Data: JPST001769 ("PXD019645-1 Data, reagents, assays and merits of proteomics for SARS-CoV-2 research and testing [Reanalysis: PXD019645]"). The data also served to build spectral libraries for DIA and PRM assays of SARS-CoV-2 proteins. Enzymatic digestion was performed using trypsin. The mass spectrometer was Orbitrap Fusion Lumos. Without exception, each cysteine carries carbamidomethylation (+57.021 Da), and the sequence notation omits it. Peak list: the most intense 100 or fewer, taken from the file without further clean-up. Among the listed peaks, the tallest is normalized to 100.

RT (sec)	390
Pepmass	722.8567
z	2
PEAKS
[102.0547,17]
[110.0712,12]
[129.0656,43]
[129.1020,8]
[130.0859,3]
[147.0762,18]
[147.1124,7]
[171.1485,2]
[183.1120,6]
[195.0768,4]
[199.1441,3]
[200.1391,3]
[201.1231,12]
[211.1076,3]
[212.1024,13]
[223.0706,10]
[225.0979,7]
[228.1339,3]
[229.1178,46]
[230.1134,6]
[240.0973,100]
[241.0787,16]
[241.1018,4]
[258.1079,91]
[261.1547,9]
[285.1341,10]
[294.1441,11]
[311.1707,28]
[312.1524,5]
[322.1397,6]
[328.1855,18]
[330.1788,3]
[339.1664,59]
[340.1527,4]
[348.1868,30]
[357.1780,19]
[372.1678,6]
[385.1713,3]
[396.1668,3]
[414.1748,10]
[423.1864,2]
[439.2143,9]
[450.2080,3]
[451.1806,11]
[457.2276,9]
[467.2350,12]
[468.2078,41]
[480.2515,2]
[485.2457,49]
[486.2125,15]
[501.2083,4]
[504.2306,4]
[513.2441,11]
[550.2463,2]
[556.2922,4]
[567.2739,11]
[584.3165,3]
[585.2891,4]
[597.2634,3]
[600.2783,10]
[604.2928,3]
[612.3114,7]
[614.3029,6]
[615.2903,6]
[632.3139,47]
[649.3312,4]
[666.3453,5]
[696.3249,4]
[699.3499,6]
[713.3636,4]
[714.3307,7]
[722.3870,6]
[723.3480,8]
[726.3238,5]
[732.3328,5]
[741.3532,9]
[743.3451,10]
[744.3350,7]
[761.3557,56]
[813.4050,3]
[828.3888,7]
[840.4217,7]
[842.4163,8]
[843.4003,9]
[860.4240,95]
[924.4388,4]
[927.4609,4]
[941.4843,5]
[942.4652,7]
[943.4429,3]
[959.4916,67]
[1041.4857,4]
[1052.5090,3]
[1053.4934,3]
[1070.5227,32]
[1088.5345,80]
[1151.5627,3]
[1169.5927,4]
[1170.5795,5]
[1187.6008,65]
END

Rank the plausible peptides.
- EQVEVVEFHSNK (prob. 0.99)

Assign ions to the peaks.
240.0973 [b2-H2O]; 860.4240 [y7]; 258.1079 [b2]; 1088.5345 [y9]; 959.4916 [y8]; 1187.6008 [y10]; 339.1664 [b3-H2O]; 761.3557 [y6]; 485.2457 [y4]; 632.3139 [y5]; 229.1178 [internal-VE]; 468.2078 [b4-H2O]; 1070.5227 [y9-H2O]; 348.1868 [y3]; 357.1780 [b3]; 328.1855 [internal-VEV]; 102.0547 [a1]; 241.0787 [b2-NH3]; 110.0712 [immonium H]; 467.2350 [y4-H2O]; 201.1231 [internal-VE-CO]; 513.2441 [internal-VEFH]; 567.2739 [b5-H2O]; 285.1341 [internal-FH]; 414.1748 [internal-EFH]; 743.3451 [y6-H2O]; 261.1547 [y2]; 843.4003 [y7-NH3]; 457.2276 [internal-EVVE]; 129.1020 [y1-H2O]; 842.4163 [y7-H2O]; 147.1124 [y1]; 225.0979 [internal-HS]; 744.3350 [y6-NH3]; 230.1134 [a2]; 614.3029 [y5-H2O]; 372.1678 [internal-FHS]; 615.2903 [y5-NH3]; 1170.5795 [y10-NH3]; 941.4843 [y8-H2O]; 666.3453 [b6-H2O]; 585.2891 [b5]; 340.1527 [b3-NH3]; 501.2083 [internal-EFHS]; 241.1018 [b2-H2O M+1]; 1169.5927 [y10-H2O]; 649.3312 [y11-H2O 2+]; 396.1668 [internal-EFH-H2O]; 330.1788 [y3-H2O]; 943.4429 [b8-NH3]; 130.0859 [y1-NH3]; 199.1441 [internal-VV]; 200.1391 [internal-QV-CO]; 228.1339 [internal-QV]; 211.1076 [internal-VE-H2O]; 171.1485 [internal-VV-CO]; 480.2515 [y8 2+]

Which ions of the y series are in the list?
y1, y2, y3, y4, y5, y6, y7, y8, y9 and y10.

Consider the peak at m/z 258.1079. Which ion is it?
The m/z 258.1079 peak is b2, meaning the first 2 residues (EQ), charge 1+.